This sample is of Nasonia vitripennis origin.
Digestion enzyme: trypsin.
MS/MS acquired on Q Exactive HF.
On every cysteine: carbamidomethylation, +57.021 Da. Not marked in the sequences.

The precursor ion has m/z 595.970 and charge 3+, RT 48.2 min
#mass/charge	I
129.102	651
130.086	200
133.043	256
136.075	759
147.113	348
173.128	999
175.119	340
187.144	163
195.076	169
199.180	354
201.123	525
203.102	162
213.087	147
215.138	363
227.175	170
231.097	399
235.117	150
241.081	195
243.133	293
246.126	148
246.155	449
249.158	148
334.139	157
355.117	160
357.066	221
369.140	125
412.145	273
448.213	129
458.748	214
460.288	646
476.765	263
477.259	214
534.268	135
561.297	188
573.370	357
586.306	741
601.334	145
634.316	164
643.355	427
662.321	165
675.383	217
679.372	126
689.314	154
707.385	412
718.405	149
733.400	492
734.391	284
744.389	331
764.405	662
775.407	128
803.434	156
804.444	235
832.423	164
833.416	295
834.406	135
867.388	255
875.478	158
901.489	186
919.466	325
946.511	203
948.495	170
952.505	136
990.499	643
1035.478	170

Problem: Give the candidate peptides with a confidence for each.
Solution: EENGAIRDPACITALR
Reliability: 0.99

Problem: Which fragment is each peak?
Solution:
764.405	y14 2+
460.288	y4
733.400	y6
643.355	y11 2+
707.385	y13 2+
231.097	a2
573.370	y5
175.119	y1
412.145	b4-H2O
133.043	imm C(cam)
867.388	b8-H2O
804.444	y7
241.081	b2-H2O
901.489	y8
1035.478	b10-H2O